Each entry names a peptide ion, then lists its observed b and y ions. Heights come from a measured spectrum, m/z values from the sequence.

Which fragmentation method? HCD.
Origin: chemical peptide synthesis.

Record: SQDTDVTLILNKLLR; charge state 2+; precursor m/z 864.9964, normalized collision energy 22
175.119	32	y1
216.098	26	b2
288.203	19	y2
331.125	13	b3
401.287	18	y3
432.173	10	b4
529.382	9	y4
547.199	35	b5
591.900	15	y10++
643.425	38	y5
646.268	34	b6
649.414	11	y11++
699.938	68	y12++
747.316	17	b7
756.509	68	y6
757.451	41	y13++
821.480	5	y14++
860.400	29	b8
869.593	65	y7
973.484	27	b9
982.677	38	y8
1083.725	100	y9
1086.568	11	b10
1182.793	34	y10
1297.820	11	y11
1328.706	6	b12
1398.868	8	y12
1513.895	23	y13
1554.874	19	b14

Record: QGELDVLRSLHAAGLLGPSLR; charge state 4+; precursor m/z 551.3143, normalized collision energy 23
175.119	2	y1
186.087	1	b2
236.648	33	y4++
265.158	26	y5++
288.203	1	y2
315.130	1	b3
321.700	12	y6++
375.235	9	y3
378.242	1	y7++
416.895	2	b11+++
440.574	4	b12+++
464.253	6	b13+++
472.288	51	y4
477.790	2	y10++
483.260	10	b14+++
520.955	21	b15+++
529.309	100	y5
543.241	1	b5
554.005	9	y16+++
558.649	11	b16+++
577.656	11	b17+++
592.348	5	y17+++
624.838	4	b11++
630.042	5	y18+++
642.393	27	y6
660.357	2	b12++
673.057	4	y19+++
692.064	10	y20+++
695.875	2	b13++
724.386	10	b14++
755.477	2	y7
780.928	19	b15++
812.499	10	y8
837.470	2	b16++
865.981	2	b17++
883.536	3	y9
954.573	1	y10

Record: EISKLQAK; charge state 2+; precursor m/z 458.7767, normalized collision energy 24
147.113	15	y1
218.150	12	y2
243.134	17	b2
294.197	2	y5++
330.166	1	b3
337.713	22	y6++
346.208	8	y3
394.255	17	y7++
458.261	27	b4
571.345	2	b5
587.388	11	y5
674.420	100	y6
699.404	3	b6
770.441	5	b7
787.504	2	y7

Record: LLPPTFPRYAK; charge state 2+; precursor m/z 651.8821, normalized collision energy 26
147.113	1	y1
227.175	2	b2
324.228	1	b3
441.745	1	y7++
490.272	4	y8++
538.798	100	y9++
595.340	1	y10++
634.367	1	y5
882.483	1	y7
979.536	4	y8
1076.589	5	y9

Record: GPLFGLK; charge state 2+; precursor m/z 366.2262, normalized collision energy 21
147.113	11	y1
155.081	49	b2
260.197	3	y2
268.166	16	b3
289.189	4	y5++
317.218	20	y3
337.715	65	y6++
415.234	3	b4
464.287	65	y4
577.371	100	y5
585.340	3	b6
674.424	3	y6